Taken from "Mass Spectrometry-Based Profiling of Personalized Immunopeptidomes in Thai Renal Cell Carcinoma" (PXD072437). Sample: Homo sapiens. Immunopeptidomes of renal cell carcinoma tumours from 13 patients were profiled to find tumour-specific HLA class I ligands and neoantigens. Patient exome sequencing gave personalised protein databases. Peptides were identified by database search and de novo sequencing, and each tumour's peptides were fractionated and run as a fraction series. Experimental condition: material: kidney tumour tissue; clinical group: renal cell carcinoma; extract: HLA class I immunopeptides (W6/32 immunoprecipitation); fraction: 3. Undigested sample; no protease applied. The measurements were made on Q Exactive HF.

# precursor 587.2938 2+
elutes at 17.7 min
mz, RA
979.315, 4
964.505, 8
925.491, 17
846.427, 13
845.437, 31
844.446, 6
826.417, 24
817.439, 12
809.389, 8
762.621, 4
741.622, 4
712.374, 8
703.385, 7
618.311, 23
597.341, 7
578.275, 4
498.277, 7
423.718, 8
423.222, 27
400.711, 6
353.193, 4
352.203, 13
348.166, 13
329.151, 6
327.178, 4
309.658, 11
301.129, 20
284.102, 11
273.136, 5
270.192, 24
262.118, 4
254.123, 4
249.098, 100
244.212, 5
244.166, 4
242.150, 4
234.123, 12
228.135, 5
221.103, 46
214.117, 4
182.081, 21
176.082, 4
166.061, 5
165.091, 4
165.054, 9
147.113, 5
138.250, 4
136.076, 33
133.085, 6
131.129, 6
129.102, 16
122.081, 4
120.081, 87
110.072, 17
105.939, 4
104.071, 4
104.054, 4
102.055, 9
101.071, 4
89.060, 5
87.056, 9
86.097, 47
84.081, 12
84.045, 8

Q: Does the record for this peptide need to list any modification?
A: Yes, as follows: cyclisation to pyroglutamate on the N-terminus.

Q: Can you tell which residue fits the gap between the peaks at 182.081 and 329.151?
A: With a residue mass of 147.068, phenylalanine (F) matches the gap of 147.070.

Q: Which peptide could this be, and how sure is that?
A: (-17.03)-QHVNRINFY (99%)

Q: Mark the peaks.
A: 182.081 = y1, 329.151 = y2, 712.374 = y5, 826.417 = y6, 925.491 = y7, 249.098 = b2, 348.166 = b3, 618.311 = b5, 309.658 = b5++, 845.437 = b7, 423.222 = b7++, 809.389 = y6-NH3, 84.045 = a1, 221.103 = a2, 817.439 = a7, 214.117 = int VN, 228.135 = int IN, 234.123 = int NF-CO, 262.118 = int NF, 270.192 = int RI, 498.277 = int NRIN, 86.097 = L/I immonium, 87.056 = N immonium, 101.071 = Q immonium, 110.072 = H immonium, 120.081 = F immonium, 136.076 = Y immonium

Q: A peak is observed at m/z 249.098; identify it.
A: Ion: b2. m/z: 249.098. Corresponds to the first 2 residues (QH), charge 1+.